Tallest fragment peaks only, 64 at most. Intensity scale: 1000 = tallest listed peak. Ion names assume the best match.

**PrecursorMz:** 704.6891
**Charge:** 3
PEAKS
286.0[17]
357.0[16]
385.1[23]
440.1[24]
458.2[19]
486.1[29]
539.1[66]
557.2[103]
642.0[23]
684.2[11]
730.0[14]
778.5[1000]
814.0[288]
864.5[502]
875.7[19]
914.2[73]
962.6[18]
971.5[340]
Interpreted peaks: 778.5 (y18²⁺) | 814.0 (y19²⁺ +A) | 864.5 (y20²⁺ +T) | 914.2 (y21²⁺ +V) | 971.5 (y22²⁺ +D) | 286.0 (b3 +AVD) | 385.1 (b4 +V) | 486.1 (b5 +T) | 557.2 (b6 +A) | 642.0 (y22-H2O³⁺) | 539.1 (b6-H2O)
Shortlist:
* AVDVTAPGGGALTGGSRPSGGGDR	90%
Elemental formula: C85H142N30O33; Monoisotopic mass: 2111.0356 Da; Bond coverage: 5 of 23; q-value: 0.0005; From protein: Cold shock protein-1 (P0582D05.112, A0A0P0XBD5); Position in protein: 66-89; Order not fixed by the main ion series: A1-V2, P7-R24

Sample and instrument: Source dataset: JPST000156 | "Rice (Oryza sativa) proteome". The sample analysed here came from Oryza sativa. The sample: material: undifferentiated cultured cells; extract: tryptic digest; fraction: IEF fraction 5. The peptides come from proteins digested with trypsin. Spectra were acquired on LTQ Orbitrap. Low-resolution MS/MS; allow 0.5 m/z on fragment masses.